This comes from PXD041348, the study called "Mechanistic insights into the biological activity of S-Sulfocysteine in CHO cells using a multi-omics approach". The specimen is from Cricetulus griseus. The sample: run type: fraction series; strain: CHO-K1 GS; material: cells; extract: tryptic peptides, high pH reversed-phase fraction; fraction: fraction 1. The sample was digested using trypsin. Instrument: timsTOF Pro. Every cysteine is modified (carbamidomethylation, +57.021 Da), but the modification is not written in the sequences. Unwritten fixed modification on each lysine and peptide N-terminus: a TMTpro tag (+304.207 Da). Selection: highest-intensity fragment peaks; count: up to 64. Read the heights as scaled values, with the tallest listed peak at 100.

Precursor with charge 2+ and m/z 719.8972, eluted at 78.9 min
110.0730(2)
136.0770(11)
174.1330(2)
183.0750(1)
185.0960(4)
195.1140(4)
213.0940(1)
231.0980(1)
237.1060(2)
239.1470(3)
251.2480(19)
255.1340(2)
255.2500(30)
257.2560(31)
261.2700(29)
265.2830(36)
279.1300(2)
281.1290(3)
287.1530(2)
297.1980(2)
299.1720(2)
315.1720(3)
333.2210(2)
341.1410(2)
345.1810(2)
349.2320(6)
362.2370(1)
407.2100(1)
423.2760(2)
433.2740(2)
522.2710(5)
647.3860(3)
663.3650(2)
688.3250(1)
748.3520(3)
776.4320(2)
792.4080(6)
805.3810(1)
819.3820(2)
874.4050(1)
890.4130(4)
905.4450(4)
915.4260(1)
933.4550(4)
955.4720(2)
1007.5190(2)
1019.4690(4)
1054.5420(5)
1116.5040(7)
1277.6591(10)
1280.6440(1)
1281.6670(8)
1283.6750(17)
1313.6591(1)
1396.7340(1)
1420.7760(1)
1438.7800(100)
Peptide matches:
  QTEEYVLPR (prob. 90%)
Modifications: only the fixed ones
Error: +0.7 ppm
Bonds covered: 5 of 8
What each peak is: 136.0770 Y immonium, 792.4080 b4, 1054.5420 b6, 647.3860 y5, 663.3650 b3, 776.4320 y6, 955.4720 b5, 433.2740 b1